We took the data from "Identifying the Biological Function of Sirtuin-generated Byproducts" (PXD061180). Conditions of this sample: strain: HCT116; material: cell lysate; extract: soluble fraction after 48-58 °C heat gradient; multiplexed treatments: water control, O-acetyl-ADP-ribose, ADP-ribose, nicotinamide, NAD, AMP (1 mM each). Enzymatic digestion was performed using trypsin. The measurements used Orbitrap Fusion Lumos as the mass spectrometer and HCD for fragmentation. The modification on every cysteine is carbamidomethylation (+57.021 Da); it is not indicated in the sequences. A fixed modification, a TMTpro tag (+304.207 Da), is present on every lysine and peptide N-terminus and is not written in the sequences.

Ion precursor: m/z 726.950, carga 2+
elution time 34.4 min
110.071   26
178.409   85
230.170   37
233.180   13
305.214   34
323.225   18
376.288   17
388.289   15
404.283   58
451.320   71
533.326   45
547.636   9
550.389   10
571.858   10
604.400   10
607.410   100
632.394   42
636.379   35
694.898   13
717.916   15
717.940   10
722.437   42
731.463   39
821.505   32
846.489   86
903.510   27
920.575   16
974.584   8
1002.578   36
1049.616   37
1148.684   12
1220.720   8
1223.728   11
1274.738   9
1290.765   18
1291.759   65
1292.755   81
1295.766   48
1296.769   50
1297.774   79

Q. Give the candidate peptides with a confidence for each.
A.
  VEVVDGVK, 0.99

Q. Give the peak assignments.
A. 451.32: y1 +K; 550.39: y2 +V; 607.41: y3 +G; 722.44: y4 +D; 821.51: y5 +V; 920.58: y6 +V; 1049.62: y7 +E; 404.28: b1 +V; 533.33: b2 +E; 632.39: b3 +V; 731.46: b4 +V; 846.49: b5 +D; 903.51: b6 +G; 1002.58: b7 +V; 376.29: a1; 604.40: a3; 974.58: a7; 717.94: precursor-H2O^2; 305.21: cleaved tag

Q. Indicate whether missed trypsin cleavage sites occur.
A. Missed cleavages: none.

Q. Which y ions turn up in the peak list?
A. y1, y2, y3, y4, y5, y6 and y7.